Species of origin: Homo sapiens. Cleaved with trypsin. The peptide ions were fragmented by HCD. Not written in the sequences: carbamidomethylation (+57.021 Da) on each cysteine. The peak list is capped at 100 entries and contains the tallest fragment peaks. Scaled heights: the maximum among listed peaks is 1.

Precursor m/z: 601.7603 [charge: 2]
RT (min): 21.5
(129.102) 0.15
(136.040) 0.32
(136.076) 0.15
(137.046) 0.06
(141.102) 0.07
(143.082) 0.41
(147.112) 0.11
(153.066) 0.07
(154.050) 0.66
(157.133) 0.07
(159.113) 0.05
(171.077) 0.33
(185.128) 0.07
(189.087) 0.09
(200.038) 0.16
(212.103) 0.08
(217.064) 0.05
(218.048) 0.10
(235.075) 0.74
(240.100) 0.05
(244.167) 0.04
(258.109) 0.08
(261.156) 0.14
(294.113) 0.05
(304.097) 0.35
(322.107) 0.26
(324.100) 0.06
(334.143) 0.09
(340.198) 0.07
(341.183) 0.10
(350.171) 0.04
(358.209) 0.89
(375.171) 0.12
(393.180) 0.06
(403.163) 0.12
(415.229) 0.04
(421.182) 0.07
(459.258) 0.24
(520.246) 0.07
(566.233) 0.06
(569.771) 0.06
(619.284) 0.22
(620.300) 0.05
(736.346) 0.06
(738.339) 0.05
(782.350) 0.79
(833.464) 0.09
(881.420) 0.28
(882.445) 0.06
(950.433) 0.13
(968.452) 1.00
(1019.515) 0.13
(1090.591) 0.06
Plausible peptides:
- SM[Oxidation]SVYCTPNK [0.99]
PTMs: oxidation on M2
Chemical formula: C49H79N13O18S2
Calculated monoisotopic mass: 1201.5107 Da
Share of listed intensity explained: 68%
Backbone bonds with an ion: 8 of 9
Organism: Homo sapiens
Neutral mass: 1201.506 Da
Residues the ladder does not order: S1-M2
Identified fragments:
mz,ion
147.11,y1
261.16,y2
358.21,y3
459.26,y4
619.28,y5
782.35,y6
881.42,y7
968.45,y8
235.08,b2
322.11,b3
129.10,y1-H2O
340.20,y3-H2O
341.18,y3-NH3
950.43,y8-H2O
171.08,b2-CH4SO
217.06,b2-H2O
258.11,b3-CH4SO
304.10,b3-H2O
403.16,b4-H2O
566.23,b5-H2O
294.11,a3
212.10,int PN
324.10,int YC
334.14,int M[Oxidation]SV
350.17,int SVY
136.08,imm Y